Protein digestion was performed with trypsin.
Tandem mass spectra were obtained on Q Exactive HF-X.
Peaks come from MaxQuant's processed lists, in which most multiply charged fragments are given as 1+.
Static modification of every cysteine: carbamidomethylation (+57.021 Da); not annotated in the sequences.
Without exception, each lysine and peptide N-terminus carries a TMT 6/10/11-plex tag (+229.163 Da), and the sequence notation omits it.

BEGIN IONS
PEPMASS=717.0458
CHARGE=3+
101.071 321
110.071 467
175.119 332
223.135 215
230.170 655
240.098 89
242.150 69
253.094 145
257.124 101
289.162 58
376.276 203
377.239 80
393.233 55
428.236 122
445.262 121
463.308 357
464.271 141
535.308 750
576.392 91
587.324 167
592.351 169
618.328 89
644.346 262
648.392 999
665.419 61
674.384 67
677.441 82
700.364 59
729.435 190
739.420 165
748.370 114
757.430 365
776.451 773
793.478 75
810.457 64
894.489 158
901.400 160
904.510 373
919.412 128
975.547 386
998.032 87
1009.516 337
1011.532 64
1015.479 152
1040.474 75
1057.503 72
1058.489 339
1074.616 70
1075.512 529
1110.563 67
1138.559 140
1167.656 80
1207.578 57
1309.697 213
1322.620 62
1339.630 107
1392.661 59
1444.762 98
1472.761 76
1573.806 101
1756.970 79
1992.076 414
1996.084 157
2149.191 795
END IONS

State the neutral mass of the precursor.
In daltons, 2148.116, from (m/z − 1.00728) × 3.

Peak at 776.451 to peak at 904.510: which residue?
The residue matching the gap of 128.059 is glutamine (Q), residue mass 128.059.

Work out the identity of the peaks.
101.071 Q immonium; 175.119 y1; 223.135 y3^2; 230.170 cleaved tag; 242.150 int LQ; 257.124 int QQ; 377.239 b1; 428.236 y3-NH3; 445.262 y3; 464.271 b2; 535.308 b3; 648.392 b4; 748.370 y6; 776.451 b5; 904.510 b6; 975.547 b7; 1057.503 y9-H2O; 1058.489 y9-NH3; 1074.616 b8; 1075.512 y9

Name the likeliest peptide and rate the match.
FSALQQAVPTESTDNRR 98%

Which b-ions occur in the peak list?
b1, b2, b3, b4, b5, b6, b7 and b8.

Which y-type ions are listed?
y1, y3, y6 and y9.

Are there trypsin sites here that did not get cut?
1, after R16.